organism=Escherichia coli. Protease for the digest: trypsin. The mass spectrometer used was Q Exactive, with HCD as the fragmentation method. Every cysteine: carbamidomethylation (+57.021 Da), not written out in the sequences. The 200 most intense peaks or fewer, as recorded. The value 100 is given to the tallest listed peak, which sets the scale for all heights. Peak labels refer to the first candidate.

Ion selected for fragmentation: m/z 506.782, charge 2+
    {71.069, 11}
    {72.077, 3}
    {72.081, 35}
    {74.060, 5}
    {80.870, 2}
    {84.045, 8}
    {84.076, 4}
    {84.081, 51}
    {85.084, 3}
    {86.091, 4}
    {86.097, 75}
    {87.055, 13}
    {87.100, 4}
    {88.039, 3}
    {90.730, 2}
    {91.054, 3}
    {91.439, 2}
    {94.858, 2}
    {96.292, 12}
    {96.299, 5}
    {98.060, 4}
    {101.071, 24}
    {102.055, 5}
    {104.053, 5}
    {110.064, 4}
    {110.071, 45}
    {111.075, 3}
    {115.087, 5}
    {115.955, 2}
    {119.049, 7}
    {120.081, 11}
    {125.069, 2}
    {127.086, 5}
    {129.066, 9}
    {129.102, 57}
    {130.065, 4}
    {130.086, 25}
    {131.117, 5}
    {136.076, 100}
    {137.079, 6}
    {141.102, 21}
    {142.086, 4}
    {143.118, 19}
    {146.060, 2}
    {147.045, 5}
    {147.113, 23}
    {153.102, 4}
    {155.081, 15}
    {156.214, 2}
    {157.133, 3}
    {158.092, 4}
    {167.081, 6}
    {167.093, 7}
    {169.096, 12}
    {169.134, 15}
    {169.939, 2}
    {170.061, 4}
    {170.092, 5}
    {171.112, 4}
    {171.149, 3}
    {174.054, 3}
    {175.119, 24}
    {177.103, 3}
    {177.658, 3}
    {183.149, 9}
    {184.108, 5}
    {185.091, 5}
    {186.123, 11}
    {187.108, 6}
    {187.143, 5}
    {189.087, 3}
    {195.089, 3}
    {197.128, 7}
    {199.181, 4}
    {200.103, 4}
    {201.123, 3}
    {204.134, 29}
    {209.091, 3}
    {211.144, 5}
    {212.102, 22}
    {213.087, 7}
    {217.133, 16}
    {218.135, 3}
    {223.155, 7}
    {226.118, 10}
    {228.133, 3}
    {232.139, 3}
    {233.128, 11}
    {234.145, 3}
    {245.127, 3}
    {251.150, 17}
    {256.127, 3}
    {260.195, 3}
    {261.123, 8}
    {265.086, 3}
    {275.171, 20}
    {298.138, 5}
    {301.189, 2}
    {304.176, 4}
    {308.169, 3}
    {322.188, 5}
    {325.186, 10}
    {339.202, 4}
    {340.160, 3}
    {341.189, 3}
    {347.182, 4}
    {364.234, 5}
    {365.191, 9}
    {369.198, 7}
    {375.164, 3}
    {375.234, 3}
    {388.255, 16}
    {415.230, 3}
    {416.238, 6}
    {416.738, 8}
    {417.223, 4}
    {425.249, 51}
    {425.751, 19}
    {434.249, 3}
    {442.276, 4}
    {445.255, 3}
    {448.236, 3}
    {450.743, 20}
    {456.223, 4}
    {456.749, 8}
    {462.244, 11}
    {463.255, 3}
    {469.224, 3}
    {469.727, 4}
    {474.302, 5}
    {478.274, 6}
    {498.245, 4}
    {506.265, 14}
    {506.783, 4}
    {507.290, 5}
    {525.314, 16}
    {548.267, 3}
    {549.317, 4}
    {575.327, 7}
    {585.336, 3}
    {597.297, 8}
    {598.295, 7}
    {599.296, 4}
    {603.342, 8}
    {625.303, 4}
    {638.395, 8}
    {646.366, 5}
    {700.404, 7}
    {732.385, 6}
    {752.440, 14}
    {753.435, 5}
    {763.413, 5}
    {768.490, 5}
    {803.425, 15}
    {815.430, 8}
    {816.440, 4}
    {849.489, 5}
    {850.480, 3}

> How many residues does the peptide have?
It contains 9 residues.

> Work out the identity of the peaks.
147.113 y1 | 204.134 y2 | 275.171 y3 | 388.255 y4 | 525.314 y5 | 638.395 y6 | 752.440 y7 | 849.489 y8 | 425.249 y8²⁺ | 261.123 b2 | 375.164 b3 | 625.303 b5 | 129.102 y1-H2O | 130.086 y1-NH3 | 186.123 y2-H2O | 187.108 y2-NH3 | 416.738 y8-NH3²⁺ | 233.128 a2 | 506.783 parent²⁺ | 322.188 int(HLA) | 325.186 int(PNL) | 364.234 int(LHL) | 365.191 int(NLH) | 462.244 int(PNLH) | 478.274 int(NLHL) | 575.327 int(PNLHL) | 646.366 int(PNLHLA) | 84.081 immonium K-NH3 | 86.097 immonium L/I | 87.055 immonium N | 110.071 immonium H | 136.076 immonium Y | 85.084 immonium K-NH3 M+1 | 87.100 immonium L/I M+1 | 111.075 immonium H M+1 | 137.079 immonium Y M+1 | 425.751 y8²⁺ M+1

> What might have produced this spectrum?
YPNLHLAGK
Posterior probability: 0.99
Other contenders: nothing close

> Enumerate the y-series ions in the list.
y1, y2, y3, y4, y5, y6, y7 and y8.

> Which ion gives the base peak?
The signal at m/z 136.076 is annotated immonium Y: the immonium ion of tyrosine.